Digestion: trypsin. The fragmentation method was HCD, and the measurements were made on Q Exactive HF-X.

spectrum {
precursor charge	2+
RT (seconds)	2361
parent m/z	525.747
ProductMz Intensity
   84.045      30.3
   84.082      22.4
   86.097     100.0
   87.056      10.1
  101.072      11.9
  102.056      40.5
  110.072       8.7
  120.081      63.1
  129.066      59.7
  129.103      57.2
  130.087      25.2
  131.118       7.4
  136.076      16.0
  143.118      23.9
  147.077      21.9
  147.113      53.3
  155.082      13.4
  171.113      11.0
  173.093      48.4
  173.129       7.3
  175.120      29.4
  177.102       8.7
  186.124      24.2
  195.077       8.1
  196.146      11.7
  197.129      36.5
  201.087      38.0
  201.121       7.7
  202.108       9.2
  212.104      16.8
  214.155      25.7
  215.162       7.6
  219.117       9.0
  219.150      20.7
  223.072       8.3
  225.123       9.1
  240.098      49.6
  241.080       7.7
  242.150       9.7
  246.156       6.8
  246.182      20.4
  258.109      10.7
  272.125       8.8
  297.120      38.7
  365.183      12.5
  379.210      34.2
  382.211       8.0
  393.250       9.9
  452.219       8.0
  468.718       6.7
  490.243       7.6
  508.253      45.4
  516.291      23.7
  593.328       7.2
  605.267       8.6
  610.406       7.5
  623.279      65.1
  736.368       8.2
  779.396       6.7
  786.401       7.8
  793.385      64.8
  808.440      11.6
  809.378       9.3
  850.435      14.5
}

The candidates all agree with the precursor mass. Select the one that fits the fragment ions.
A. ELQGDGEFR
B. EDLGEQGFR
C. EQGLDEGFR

EQGLDEGFR, candidate C. Matched fragment ions of the b and y series: 3 for A, 2 for B and 7 for C.

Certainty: 99%
Annotation: 84.05 (immonium E-H2O), 86.10 (immonium L/I), 101.07 (immonium Q), 102.06 (a1), 120.08 (immonium F), 143.12 (internal GL-CO), 171.11 (internal GL), 175.12 (y1), 240.10 (b2-H2O), 241.08 (b2-NH3), 258.11 (b2), 297.12 (b3-H2O), 379.21 (y3), 452.22 (y8-H2O++), 490.24 (y4-H2O), 508.25 (y4), 605.27 (y5-H2O), 623.28 (y5), 736.37 (y6), 793.39 (y7)